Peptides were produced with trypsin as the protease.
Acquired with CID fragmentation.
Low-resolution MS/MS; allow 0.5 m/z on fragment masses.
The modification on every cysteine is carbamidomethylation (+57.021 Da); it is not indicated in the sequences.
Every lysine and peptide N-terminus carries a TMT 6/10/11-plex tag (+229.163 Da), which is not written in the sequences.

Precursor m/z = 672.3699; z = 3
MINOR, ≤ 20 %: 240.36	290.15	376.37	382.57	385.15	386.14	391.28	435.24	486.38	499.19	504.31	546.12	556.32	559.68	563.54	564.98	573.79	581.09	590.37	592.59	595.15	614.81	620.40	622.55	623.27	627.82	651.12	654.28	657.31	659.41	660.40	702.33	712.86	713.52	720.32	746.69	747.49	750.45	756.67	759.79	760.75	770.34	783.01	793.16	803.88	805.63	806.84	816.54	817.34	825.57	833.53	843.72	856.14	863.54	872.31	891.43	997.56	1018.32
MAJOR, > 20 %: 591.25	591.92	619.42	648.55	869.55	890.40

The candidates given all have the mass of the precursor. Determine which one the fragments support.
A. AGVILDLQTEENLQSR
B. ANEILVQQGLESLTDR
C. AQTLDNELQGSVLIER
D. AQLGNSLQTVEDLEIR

B, i.e. ANEILVQQGLESLTDR. For the b and y ions, the match counts are 1 for A, 14 for B, 1 for C and 1 for D.

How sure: confident, 99%
Matched peaks:
290.15  y2
391.28  y3
435.24  b6^2+
504.31  y4
573.79  y10^2+
591.25  y5
591.92  b9^2+
623.27  y11^2+
648.55  b10^2+
657.31  b4
702.33  y6-H2O
712.86  b11^2+
720.32  y6
747.49  b12-H2O^2+
770.34  b5
803.88  b13-H2O^2+
833.53  y7
869.55  b6
890.40  y8
891.43  y8 isotope
997.56  b7